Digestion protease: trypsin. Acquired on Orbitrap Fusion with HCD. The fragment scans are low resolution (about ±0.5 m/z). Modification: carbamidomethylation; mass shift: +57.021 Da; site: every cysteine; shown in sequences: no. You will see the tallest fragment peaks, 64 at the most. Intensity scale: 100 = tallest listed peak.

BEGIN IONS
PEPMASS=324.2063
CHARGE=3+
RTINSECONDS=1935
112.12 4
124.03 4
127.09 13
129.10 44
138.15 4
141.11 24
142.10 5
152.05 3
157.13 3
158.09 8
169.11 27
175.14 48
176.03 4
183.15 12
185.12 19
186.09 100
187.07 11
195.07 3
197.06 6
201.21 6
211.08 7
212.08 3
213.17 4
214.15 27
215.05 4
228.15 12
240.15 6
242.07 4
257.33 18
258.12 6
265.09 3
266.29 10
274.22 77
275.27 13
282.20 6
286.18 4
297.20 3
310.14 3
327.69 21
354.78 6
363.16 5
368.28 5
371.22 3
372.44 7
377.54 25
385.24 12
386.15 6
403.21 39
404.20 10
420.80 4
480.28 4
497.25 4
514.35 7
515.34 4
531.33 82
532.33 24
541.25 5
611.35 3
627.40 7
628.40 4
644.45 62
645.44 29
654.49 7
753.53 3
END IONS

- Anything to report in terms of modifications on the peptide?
  None.

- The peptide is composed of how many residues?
  8 residues long.

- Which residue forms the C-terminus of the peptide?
  R (arginine).

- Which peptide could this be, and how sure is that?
  - INVIKEVR, probability 0.99

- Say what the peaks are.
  {"157.13": "y(1)-H2O", "158.09": "y(1)-NH3", "175.14": "y(1)", "228.15": "b(2)", "257.33": "y(4)-H2O(2+) or y(2)-NH3", "266.29": "y(4)(2+)", "274.22": "y(2)", "372.44": "y(6)(2+)", "385.24": "y(3)-H2O", "403.21": "y(3)", "404.20": "y(3) isotope", "531.33": "y(4)", "532.33": "y(4) isotope", "644.45": "y(5)", "645.44": "y(5) isotope"}

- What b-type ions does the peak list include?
  b2.

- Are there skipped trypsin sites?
  1 missed, following K5.

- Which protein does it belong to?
  Large ribosomal subunit protein bL12 (rplL, B5ZYS6, Rhizobium leguminosarum), residues 71 to 78 (other genes whose proteins hold it: 3).